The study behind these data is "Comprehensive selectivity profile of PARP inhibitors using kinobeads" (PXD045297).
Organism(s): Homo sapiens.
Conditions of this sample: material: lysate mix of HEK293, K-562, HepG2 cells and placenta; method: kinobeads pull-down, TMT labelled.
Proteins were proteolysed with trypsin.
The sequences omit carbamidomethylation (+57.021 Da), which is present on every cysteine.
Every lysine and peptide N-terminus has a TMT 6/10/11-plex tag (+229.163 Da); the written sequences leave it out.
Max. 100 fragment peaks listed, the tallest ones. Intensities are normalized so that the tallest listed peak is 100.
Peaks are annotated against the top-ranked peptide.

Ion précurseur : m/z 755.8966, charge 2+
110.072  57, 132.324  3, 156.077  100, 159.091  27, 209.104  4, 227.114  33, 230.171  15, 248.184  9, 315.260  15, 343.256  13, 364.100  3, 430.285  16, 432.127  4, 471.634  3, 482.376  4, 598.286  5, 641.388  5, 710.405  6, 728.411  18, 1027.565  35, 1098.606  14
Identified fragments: 156.077: y1 +H, 227.114: y2 +A, 343.256: b1 +L, 430.285: b2 +S, 641.388: b5 +PGG, 728.411: b6 +S, 1027.565: b9 +LAD, 1098.606: b10 +A, 209.104: y2-H2O, 710.405: b6-H2O, 315.260: a1, 110.072: H immonium, 159.091: W immonium, 230.171: whole tag
Ranking:
* LSPGGSLADAWAH (99%)
Elemental formula: C65[13C]4H104N17[15N]O20; Error: +0.5 ppm; Protein match: Serine/threonine-protein kinase TBK1 (TBK1, Q9UHD2); Taxon: Homo sapiens; Cleavage: one end was not made by the enzyme; Residues the ladder does not order: P3-G5, L7-D9